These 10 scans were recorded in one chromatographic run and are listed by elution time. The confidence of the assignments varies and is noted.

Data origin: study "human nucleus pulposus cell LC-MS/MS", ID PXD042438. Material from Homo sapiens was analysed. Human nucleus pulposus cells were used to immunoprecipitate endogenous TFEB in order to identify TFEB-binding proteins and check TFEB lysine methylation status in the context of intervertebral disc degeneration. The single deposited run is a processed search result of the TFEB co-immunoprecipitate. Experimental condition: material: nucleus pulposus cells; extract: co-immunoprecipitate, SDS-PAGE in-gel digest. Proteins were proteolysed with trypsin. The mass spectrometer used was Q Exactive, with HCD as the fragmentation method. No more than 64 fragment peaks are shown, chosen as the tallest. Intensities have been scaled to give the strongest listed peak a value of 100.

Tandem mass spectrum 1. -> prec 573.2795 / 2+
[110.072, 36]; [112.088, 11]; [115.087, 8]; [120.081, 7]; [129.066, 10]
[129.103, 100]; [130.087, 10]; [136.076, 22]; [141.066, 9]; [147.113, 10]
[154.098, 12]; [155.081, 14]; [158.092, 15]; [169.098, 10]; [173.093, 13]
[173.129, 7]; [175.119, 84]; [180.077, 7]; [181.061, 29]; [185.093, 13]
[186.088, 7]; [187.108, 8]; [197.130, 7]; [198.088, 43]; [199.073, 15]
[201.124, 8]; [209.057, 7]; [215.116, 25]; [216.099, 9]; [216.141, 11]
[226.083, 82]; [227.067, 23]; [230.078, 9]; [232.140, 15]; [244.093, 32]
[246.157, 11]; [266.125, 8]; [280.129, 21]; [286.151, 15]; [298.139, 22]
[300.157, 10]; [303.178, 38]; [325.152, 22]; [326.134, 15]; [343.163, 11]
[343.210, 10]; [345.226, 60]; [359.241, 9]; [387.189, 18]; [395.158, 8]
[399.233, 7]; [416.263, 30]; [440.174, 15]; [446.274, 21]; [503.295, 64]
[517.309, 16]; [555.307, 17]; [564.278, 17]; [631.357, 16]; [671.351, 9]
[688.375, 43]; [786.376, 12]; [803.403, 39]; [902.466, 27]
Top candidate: QDVD(cam)NASLAR
ID confidence: 25%
Measured neutral mass: 1144.544 Da
Fragment annotation: 175.119 [y1] | 226.083 [b2-H2O] | 803.403 [y7] | 244.093 [b2] | 902.466 [y8] | 227.067 [b2-NH3] | 325.152 [b3-H2O] | 446.274 [y4] | 564.278 [p-H2O++] | 631.357 [y6] | 517.309 [y5] | 326.134 [b3-NH3] | 158.092 [y1-NH3] | 786.376 [y7-NH3] | 246.157 [y2] | 343.163 [b3] | 112.088 [imm(R-NH3)] | 216.099 [a2] | 359.241 [y3]

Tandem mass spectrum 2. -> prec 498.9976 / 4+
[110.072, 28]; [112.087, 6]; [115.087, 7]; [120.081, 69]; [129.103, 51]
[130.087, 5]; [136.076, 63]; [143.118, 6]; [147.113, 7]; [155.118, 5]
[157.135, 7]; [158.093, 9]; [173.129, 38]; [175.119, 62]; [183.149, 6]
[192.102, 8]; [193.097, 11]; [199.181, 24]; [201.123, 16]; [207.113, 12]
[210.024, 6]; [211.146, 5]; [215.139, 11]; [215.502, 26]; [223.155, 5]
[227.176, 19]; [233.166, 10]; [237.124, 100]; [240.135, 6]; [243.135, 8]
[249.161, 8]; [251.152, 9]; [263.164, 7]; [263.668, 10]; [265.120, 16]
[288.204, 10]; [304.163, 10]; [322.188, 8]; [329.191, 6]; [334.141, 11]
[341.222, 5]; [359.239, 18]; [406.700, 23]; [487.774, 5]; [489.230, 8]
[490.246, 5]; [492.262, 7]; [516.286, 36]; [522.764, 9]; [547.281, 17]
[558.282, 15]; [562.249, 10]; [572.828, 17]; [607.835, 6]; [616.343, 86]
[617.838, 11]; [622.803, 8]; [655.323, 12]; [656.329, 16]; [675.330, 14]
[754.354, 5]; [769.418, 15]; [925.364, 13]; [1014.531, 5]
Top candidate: SKFADLSEAANRN(deam)NDALR
ID confidence: 30%
Competing matches: SKFADLSEAAN(deam)RNNDALR - 25%; SKFADLSEAANRNN(deam)DALR - 20%
Measured neutral mass: 1991.961 Da
Fragment annotation (best match): 120.081 [imm(F)] | 175.119 [y1] | 359.239 [y3] | 558.282 [y10++] | 288.204 [y2] | 522.764 [y9++] | 158.093 [y1-NH3] | 622.803 [y11++] | 112.087 [imm(R-NH3)]

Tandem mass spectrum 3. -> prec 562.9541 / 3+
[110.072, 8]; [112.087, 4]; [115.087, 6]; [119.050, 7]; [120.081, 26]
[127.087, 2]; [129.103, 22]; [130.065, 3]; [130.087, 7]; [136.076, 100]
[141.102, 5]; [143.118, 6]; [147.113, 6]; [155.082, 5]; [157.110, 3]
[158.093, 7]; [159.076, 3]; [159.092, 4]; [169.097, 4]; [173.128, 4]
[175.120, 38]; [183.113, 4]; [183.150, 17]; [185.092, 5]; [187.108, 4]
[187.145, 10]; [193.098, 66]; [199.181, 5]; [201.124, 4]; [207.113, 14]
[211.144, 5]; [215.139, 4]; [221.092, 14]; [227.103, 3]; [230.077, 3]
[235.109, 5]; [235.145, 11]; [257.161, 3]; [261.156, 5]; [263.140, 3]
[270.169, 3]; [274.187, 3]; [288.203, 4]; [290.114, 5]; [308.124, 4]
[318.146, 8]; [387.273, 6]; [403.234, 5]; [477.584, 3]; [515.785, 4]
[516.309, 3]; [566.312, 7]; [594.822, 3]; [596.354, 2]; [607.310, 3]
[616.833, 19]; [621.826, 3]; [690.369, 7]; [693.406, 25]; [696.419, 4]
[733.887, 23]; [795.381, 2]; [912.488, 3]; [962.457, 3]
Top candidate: GYSFTTTAE(cam)REIVR
ID confidence: 55%
Competing matches: GYSFTTTAERE(cam)IVR - 15%
Measured neutral mass: 1685.840 Da
Fragment annotation (best match): 136.076 [imm(Y)] | 193.098 [a2] | 175.120 [y1] | 120.081 [imm(F)] | 733.887 [y12++] | 616.833 [y10++] | 207.113 [int. SF-CO] | 221.092 [b2] | 566.312 [y9++] | 690.369 [y11++] | 158.093 [y1-NH3] | 387.273 [y3] | 290.114 [b3-H2O] | 235.109 [int. SF] | 515.785 [y8++] | 308.124 [b3] | 112.087 [imm(R-NH3)] | 516.309 [y4] | 912.488 [y7-NH3] | 274.187 [y2] | 257.161 [y2-NH3] | 157.110 [y1-H2O]

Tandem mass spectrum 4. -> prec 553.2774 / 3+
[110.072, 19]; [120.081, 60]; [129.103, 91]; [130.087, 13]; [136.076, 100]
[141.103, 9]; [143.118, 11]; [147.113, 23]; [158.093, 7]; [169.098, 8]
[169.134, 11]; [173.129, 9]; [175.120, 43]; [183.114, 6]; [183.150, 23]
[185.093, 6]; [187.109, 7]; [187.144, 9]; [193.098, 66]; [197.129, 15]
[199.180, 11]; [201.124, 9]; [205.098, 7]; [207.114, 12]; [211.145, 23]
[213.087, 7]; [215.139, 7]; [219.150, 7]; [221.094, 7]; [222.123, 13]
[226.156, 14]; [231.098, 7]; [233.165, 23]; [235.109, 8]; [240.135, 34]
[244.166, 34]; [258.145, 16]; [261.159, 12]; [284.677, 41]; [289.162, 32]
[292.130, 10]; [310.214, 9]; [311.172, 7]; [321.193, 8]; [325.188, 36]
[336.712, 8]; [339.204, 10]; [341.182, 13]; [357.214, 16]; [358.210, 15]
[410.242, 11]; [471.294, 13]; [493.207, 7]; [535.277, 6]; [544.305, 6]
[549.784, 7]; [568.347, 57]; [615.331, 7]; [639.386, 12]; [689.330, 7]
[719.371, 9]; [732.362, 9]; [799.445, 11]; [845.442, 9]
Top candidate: unidentified
Measured neutral mass: 1656.810 Da

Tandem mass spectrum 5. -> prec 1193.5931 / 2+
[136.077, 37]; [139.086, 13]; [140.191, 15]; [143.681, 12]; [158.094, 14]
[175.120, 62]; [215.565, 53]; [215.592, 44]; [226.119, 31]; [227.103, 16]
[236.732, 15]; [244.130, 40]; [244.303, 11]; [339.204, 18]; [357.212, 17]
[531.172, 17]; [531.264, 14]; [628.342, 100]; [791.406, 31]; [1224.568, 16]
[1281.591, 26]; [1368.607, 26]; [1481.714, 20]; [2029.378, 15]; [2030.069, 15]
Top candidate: KDLYANTVLSGGSTM(cam)YPGIADR
ID confidence: 35%
Measured neutral mass: 2385.172 Da
Fragment annotation: 628.342 [y6] | 175.120 [y1] | 244.130 [b2] | 136.077 [imm(Y)] | 226.119 [b2-H2O] | 791.406 [y7] | 1281.591 [y12] | 1481.714 [y14] | 339.204 [b3-H2O] | 357.212 [b3] | 227.103 [b2-NH3] | 1224.568 [y11] | 158.094 [y1-NH3]

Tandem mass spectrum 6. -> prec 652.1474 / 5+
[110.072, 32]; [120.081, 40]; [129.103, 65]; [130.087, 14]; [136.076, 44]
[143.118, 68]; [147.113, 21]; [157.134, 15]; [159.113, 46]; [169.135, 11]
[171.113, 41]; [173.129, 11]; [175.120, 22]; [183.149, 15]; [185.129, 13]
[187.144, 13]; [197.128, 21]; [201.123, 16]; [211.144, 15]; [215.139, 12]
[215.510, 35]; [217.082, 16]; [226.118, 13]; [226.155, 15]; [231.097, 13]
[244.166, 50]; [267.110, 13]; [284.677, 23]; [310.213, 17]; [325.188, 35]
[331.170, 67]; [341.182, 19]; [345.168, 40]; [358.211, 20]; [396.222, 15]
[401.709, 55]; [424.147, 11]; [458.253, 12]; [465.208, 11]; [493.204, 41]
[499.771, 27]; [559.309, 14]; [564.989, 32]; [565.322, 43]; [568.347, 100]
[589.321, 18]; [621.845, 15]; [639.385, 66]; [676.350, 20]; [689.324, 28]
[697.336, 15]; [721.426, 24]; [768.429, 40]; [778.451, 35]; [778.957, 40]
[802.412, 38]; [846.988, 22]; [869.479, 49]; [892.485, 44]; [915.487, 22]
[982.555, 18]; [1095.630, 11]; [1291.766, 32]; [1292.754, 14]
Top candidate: IAESNHIKLSGSNPYTTVTPQIINSKWEK picked at isotope +1
ID confidence: 60%
Measured neutral mass: 3255.701 Da (M+1 peak)
Fragment annotation: 129.103 [y1-H2O] | 136.076 [imm(Y)] | 110.072 [imm(H)] | 147.113 [y1] | 676.350 [b13++] | 621.845 [y10++] | 157.134 [a2] | 130.087 [y1-NH3] | 185.129 [b2]

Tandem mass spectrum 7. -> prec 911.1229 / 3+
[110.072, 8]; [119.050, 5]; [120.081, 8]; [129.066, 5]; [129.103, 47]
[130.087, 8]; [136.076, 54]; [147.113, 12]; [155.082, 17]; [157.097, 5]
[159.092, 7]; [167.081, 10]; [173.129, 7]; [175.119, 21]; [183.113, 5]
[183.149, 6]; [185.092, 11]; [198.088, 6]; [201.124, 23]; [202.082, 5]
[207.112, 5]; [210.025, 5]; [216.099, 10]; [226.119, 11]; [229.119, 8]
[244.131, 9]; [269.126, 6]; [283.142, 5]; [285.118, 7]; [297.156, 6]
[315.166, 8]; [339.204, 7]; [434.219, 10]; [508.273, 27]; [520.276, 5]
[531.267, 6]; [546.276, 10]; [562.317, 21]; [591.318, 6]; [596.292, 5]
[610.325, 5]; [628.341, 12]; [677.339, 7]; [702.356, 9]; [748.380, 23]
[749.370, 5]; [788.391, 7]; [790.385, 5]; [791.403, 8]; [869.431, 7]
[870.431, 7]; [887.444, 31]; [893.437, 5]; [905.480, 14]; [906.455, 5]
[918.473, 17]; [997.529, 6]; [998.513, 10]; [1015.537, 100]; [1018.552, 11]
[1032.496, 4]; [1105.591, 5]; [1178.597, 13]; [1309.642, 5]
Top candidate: KDLYANTVLSGGTTMYPGIADRMQK picked at isotope +1
ID confidence: 99%
Formula: C118H192N32O38S2
Bond coverage: 15 of 24
Measured neutral mass: 2730.347 Da (M+1 peak)
Fragment annotation: 1015.537 [y9] | 136.076 [imm(Y)] | 129.103 [y1-H2O] | 887.444 [b8-H2O] | 508.273 [y9++] | 748.380 [y6] | 201.124 [int. TV] | 562.317 [y4] | 918.473 [y8] | 155.082 [int. PG] | 905.480 [b8] | 1178.597 [y10] | 147.113 [y1] | 1018.552 [b9] | 226.119 [b2-H2O] | 216.099 [int. NT] | 998.513 [y9-NH3] | 244.131 [b2] | 702.356 [b14-H2O++] | 229.119 [int. DL] | 130.087 [y1-NH3] | 315.166 [int. NTV] | 677.339 [y5] | 339.204 [b3-H2O] | 788.391 [b7-H2O] | 173.129 [int. TV-CO] | 997.529 [y9-H2O] | 591.318 [b5] | 297.156 [int. NTV-H2O] | 198.088 [int. NT-H2O] | 610.325 [b12++] | 520.276 [b4] | 202.082 [int. SGG] | 1309.642 [y11] | 183.113 [int. TV-H2O] | 1105.591 [b10]

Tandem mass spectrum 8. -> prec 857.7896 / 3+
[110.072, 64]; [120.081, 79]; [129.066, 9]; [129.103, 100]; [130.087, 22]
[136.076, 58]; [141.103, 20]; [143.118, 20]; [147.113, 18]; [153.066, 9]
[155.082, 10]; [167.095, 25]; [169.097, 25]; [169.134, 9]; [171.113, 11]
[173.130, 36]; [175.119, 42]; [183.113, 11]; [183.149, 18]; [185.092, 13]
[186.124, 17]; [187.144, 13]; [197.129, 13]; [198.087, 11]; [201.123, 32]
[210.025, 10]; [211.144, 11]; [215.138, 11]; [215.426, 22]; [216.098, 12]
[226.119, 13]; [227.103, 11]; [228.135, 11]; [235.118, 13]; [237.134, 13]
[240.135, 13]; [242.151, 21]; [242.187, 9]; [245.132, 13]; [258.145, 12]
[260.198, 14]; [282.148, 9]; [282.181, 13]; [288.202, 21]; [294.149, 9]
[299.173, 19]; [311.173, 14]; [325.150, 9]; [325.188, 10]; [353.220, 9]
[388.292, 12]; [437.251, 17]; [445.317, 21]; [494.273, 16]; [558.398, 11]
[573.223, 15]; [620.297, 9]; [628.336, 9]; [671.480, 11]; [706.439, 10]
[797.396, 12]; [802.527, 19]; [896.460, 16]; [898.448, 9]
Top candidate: SIVHPSYNSNTLNNDIMLIK(cam)LK
ID confidence: 40%
Measured neutral mass: 2570.347 Da
Fragment annotation: 129.103 [y1-H2O] | 110.072 [imm(H)] | 136.076 [imm(Y)] | 173.130 [a2] | 201.123 [b2] | 130.087 [y1-NH3] | 445.317 [y3] | 802.527 [y6] | 147.113 [y1] | 437.251 [b4] | 311.173 [b6++] | 260.198 [y2] | 282.181 [b3-H2O] | 558.398 [y4] | 183.113 [b2-H2O] | 671.480 [y5] | 242.187 [y2-H2O] | 898.448 [b8]

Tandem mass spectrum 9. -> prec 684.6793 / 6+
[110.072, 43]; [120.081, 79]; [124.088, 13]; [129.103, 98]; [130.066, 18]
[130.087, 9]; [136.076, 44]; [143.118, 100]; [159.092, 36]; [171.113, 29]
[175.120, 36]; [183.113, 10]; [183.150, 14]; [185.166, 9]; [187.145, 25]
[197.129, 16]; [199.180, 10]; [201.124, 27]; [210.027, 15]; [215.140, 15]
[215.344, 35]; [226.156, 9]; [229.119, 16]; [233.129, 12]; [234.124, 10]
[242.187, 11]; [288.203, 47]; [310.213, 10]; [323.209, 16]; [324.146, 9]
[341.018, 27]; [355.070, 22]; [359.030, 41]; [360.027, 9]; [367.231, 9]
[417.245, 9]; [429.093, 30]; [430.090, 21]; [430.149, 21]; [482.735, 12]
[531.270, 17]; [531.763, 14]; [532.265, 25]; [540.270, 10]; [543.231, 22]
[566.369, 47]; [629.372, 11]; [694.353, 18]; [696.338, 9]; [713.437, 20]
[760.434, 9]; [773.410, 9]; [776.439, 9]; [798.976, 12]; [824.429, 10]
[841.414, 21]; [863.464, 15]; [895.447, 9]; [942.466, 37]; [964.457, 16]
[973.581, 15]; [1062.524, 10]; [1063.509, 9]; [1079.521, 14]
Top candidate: GILTLKYPMEHGIITNWDDMEKIWHHTFYNELR picked at isotope +2
ID confidence: 85%
Formula: C189H278N48O51S2
Bond coverage: 8 of 32
Measured neutral mass: 4102.032 Da (M+2 peak)
Fragment annotation: 143.118 [a2] | 120.081 [imm(F)] | 288.203 [y2] | 136.076 [imm(Y)] | 110.072 [imm(H)] | 942.466 [y7] | 175.120 [y1] | 159.092 [imm(W)] | 171.113 [b2] | 532.265 [y8-NH3++ isotope] | 841.414 [y6] | 694.353 [y5] | 531.270 [y8-H2O++] | 531.763 [y8-NH3++] | 1079.521 [y8] | 540.270 [y8++] | 417.245 [y3] | 367.231 [b4-H2O]

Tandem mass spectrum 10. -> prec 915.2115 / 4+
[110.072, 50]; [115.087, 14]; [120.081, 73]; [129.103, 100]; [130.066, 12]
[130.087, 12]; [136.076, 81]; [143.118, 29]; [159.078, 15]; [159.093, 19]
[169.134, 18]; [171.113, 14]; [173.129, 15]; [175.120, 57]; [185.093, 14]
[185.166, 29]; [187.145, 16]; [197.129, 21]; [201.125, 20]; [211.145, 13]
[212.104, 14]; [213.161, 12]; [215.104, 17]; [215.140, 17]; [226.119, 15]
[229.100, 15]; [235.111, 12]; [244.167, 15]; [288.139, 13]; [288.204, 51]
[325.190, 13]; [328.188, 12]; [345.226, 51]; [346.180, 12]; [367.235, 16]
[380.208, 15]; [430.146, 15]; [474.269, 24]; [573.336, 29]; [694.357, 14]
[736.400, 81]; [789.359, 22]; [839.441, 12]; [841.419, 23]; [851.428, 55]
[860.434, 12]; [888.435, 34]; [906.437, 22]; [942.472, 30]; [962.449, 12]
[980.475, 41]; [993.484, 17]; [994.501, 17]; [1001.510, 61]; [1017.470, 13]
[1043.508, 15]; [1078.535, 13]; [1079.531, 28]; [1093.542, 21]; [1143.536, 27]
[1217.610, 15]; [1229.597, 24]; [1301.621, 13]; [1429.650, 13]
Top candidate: VLDFEHFLPMLQTVAKNKDQGTYEDYVEGLR picked at isotope +2
ID confidence: 98%
Formula: C165H251N41O51S
Bond coverage: 18 of 30
Measured neutral mass: 3656.817 Da (M+2 peak)
Fragment annotation: 736.400 [y6] | 136.076 [imm(Y)] | 120.081 [imm(F)] | 1001.510 [b8] | 175.120 [y1] | 851.428 [y7] | 288.204 [y2] | 345.226 [y3] | 110.072 [imm(H)] | 980.475 [y8] | 888.435 [b7] | 573.336 [y5] | 185.166 [a2] | 143.118 [int. VA-CO] | 1143.536 [y9] | 474.269 [y4] | 1229.597 [b10] | 1093.542 [y19++] | 201.125 [int. TV] | 993.484 [y17++] | 173.129 [int. TV-CO] | 229.100 [int. PM] | 159.078 [int. GT] | 171.113 [int. VA] | 1429.650 [y12] | 1301.621 [y11] | 211.145 [int. LP] | 860.434 [a7] | 328.188 [b3] | 213.161 [b2] | 962.449 [y8-H2O]